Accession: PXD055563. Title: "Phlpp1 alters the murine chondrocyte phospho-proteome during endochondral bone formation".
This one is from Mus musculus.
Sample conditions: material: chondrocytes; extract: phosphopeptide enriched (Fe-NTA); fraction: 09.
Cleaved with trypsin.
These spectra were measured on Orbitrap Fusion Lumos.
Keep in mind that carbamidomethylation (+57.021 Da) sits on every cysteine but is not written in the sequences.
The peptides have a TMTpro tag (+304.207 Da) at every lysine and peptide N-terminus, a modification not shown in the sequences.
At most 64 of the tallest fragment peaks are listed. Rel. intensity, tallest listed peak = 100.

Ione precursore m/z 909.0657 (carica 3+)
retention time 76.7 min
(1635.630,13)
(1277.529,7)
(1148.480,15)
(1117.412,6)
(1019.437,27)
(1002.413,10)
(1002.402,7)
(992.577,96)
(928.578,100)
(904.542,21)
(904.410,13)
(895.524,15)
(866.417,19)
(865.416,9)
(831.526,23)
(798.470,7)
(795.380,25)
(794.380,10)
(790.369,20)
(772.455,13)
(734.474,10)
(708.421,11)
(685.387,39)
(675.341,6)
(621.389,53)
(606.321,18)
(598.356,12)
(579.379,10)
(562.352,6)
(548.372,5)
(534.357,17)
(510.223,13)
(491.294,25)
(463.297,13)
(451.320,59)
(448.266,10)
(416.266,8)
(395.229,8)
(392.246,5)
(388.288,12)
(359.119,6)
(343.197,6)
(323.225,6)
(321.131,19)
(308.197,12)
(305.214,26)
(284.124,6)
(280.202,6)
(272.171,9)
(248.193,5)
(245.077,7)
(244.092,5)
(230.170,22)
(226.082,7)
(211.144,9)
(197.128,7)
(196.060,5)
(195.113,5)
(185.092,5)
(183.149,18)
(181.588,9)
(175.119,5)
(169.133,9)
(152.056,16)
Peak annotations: {"451.320": "y1", "598.356": "y2", "685.387": "y3", "343.197": "y3 2+", "798.470": "y4", "895.524": "y5", "448.266": "y5 2+", "992.577": "y6", "491.294": "b1", "606.321": "b2", "1117.412": "b6", "534.357": "y2-CH4SO", "621.389": "y3-CH4SO", "734.474": "y4-CH4SO", "831.526": "y5-CH4SO", "416.266": "y5-CH4SO 2+", "928.578": "y6-CH4SO", "675.341": "b3-H3PO4", "790.369": "b4-H3PO4", "904.410": "b5-H3PO4", "1019.437": "b6-H3PO4", "1148.480": "b7-H3PO4", "1277.529": "b8-H3PO4", "1635.630": "b11-H3PO4", "463.297": "a1", "183.149": "PI-CO internal", "195.113": "PP internal", "211.144": "PI internal", "226.082": "EN-H2O internal", "244.092": "EN internal", "245.077": "DE internal", "308.197": "PPI internal", "359.119": "NDE internal", "395.229": "PPIS internal", "305.214": "intact tag"}
Peptide matches:
- WDS[Phospho]DNDEENEDPPISM[Oxidation]K: 99%
Monoisotopic mass: 2724.1759 Da
Precursor mass error: -0.2 ppm
Share of listed intensity explained: 70%
Backbone bonds with an ion: 9 of 16
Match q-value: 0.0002
Organism: Mus musculus